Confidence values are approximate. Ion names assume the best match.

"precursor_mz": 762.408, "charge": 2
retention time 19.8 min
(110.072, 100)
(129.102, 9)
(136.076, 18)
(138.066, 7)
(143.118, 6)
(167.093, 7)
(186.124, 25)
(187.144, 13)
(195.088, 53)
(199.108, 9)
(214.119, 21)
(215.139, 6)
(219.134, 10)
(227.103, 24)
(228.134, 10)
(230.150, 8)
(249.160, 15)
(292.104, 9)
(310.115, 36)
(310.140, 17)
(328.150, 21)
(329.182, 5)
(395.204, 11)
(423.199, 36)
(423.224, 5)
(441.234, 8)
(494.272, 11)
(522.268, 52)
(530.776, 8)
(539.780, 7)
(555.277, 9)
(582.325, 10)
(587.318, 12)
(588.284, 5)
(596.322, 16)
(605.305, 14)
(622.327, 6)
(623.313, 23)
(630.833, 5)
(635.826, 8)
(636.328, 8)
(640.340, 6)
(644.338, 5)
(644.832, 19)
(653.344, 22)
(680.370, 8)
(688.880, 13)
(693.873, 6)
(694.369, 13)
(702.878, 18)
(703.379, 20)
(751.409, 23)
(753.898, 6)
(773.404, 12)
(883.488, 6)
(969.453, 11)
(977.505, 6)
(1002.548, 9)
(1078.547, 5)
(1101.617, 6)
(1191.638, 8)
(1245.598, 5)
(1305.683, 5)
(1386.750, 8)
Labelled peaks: [(219.13, "y2+ +VT"), (773.40, "y7+"), (1002.55, "y9+ +TK"), (1101.62, "y10+ +V"), (1386.75, "y13+ +GDL"), (693.87, "y13++"), (195.09, "b2+ +HG"), (310.12, "b3+ +D"), (423.20, "b4+ +L"), (522.27, "b5+ +V"), (623.31, "b6+ +T"), (751.41, "b7+ +K"), (977.51, "b9+ +PE"), (1078.55, "b10+ +T"), (539.78, "b10++"), (1191.64, "b11+ +L"), (596.32, "b11++"), (1305.68, "b12+ +N"), (653.34, "b12++"), (702.88, "b13++ +V"), (883.49, "y8-H2O+"), (292.10, "b3-H2O+"), (605.31, "b6-H2O+"), (530.78, "b10-H2O++"), (587.32, "b11-H2O++"), (644.34, "b12-H2O++"), (644.83, "b12-NH3++"), (694.37, "b13-NH3++"), (167.09, "a2+"), (395.20, "a4+"), (494.27, "a5+"), (753.90, "parent-NH3++"), (186.12, "internal NV-CO"), (187.14, "internal TL-CO"), (199.11, "internal PE-CO"), (214.12, "internal NV"), (215.14, "internal TL"), (227.10, "internal PE"), (228.13, "internal LN"), (230.15, "internal TK"), (310.14, "internal PET-H2O"), (328.15, "internal PET"), (329.18, "internal TLN"), (441.23, "internal PETL"), (555.28, "internal PETLN"), (110.07, "imm H"), (703.38, "b13++ iso1")]
Best candidate: HGDLVTKPETLNVT - 99%
Modifications: none | Monoisotopic mass: 1522.7991 Da | Explained intensity: 84% | Cleavages seen: 12 of 13 | From protein: 5,10-methenyltetrahydromethanopterin hydrogenase (hmd, O27211) | Position in protein: 187-200 | Residues the ladder does not order: P8-E9

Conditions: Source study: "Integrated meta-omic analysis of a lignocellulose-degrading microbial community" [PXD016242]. Cells separated from substrate by centrifugation, bead-beating lysis, SDS-PAGE with each lane cut into 16 slices, in-gel trypsin digestion, C18 desalting; nanoLC-MS/MS on Q Exactive, 90 min gradient, data-dependent top-10, label-free quantification. Sample conditions: organism: SEM1b microbial consortium (Ruminiclostridium thermocellum, Coprothermobacter proteolyticus, Methanothermobacter thermautotrophicus and others); material: cells from culture; medium: spruce cellulose medium; time: 38 h. The digestion used trypsin. Spectra from Q Exactive, fragmentation method HCD.